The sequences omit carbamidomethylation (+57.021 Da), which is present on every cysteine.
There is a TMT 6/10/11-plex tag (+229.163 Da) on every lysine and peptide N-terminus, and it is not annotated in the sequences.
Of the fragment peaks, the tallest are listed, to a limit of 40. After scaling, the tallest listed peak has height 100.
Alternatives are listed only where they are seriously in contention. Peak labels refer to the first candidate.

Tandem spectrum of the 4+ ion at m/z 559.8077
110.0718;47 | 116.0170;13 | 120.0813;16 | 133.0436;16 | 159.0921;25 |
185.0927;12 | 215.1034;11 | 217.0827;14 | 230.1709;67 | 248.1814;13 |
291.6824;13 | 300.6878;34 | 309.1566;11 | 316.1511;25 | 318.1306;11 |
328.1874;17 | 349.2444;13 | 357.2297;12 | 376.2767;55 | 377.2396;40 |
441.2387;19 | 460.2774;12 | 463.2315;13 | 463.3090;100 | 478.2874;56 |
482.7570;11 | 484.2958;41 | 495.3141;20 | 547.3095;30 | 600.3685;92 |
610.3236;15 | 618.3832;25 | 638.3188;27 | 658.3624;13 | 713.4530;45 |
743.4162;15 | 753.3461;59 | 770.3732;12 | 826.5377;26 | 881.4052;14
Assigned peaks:
376.2767,y1+
463.3090,y2+
600.3685,y3+
300.6878,y3++
713.4530,y4+
357.2297,y4++
826.5377,y5+
377.2396,b1+
478.2874,b2+
638.3188,b3+
753.3461,b4+
881.4052,b5+
291.6824,y3-H2O++
460.2774,b2-H2O+
349.2444,a1+
610.3236,a3+
215.1034,DV internal
217.0827,TD internal
316.1511,TDV internal
318.1306,TTD internal
328.1874,DVI internal
110.0718,Imm-H
120.0813,Imm-F
133.0436,Imm-C(cam)
230.1709,cleaved tag
Leading candidate: FTCN[+0.9840]QTTDVIIIHSK (confidence 95%)
Molecular formula: C93[13C]8H164N22[15N]2O30S
Precursor mass error: +1.9 ppm
Protein: Aminopeptidase N (Anpep, P97449)
Precursor neutral mass: 2235.202 Da
Stretches of unproven order: T6-I10

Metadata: The sample is from Mus musculus.